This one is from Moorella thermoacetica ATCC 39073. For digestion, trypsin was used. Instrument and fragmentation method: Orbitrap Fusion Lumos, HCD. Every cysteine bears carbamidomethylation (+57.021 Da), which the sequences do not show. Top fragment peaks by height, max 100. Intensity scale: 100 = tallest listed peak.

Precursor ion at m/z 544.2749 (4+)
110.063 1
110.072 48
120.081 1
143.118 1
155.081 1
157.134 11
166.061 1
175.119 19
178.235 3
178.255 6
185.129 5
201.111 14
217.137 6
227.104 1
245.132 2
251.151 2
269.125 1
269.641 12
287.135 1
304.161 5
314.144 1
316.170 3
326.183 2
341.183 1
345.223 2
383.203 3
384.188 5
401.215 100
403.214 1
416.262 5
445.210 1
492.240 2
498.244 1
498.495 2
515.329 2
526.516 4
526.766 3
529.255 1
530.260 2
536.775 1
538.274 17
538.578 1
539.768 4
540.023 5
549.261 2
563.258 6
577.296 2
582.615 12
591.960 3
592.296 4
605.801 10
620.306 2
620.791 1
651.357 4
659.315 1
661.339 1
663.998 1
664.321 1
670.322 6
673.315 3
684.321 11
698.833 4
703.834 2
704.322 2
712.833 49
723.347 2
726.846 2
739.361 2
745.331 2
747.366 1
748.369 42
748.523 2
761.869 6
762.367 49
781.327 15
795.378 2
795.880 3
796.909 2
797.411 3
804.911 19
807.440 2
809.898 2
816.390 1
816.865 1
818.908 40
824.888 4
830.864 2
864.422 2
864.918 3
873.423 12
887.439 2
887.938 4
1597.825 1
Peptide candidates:
1) ALMIPGFVGSNIEGVLHPER and a calcium ion in place of two protons (+37.947 Da), position not fixed by the fragments, highly likely
Measured neutral mass: 2173.070 Da
Interpreted peaks:
* 175.119 = y1
* 304.161 = y2
* 401.215 = y3
* 201.111 = y3(2+)
* 538.274 = y4
* 269.641 = y4(2+)
* 651.357 = y5
* 326.183 = y5(2+)
* 807.440 = y7
* 673.315 = y12(2+)
* 824.888 = y15(2+)
* 873.423 = y16(2+)
* 582.615 = y16(3+)
* 620.306 = y17(3+)
* 498.244 = y18(4+)
* 526.516 = y19(4+)
* 185.129 = b2
* 316.170 = b3
* 887.439 = b17(2+)
* 287.135 = y2-NH3
* 383.203 = y3-H2O
* 384.188 = y3-NH3
* 864.422 = y16-H2O(2+)
* 157.134 = a2
* 539.768 = prec-H2O(4+)
* 540.023 = prec-NH3(4+)
* 155.081 = int PG
* 217.137 = int LM-CO
* 227.104 = int PE
* 245.132 = int LM
* 251.151 = int LH
* 110.072 = immonium H
* 120.081 = immonium F
* 498.495 = y18(4+) M+1
* 526.766 = y19(4+) M+1
* 864.918 = y16-H2O(2+) M+1
* 887.938 = b17(2+) M+1